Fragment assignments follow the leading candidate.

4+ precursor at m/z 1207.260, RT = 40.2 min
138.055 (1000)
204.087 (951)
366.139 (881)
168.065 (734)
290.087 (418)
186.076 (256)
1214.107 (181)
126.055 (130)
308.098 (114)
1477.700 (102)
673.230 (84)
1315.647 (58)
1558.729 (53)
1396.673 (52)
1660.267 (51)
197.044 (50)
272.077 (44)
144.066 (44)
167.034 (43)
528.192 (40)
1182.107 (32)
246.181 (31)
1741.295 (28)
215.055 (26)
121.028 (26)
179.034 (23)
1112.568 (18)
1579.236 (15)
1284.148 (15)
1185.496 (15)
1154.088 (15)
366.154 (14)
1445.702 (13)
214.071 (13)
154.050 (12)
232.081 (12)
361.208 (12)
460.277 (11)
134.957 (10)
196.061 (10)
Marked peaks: -
Best hit: unknown

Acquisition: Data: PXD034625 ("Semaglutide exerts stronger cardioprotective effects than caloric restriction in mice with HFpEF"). The sample originates from Mus musculus. Aged female mice were fed a high-fat diet with angiotensin II infusion to model HFpEF, then treated with semaglutide, vehicle or pair feeding, and compared with chow controls. Left ventricle and plasma proteomes were measured. The sample: material: blood plasma. Proteins were proteolysed with trypsin. Fragmentation method: HCD.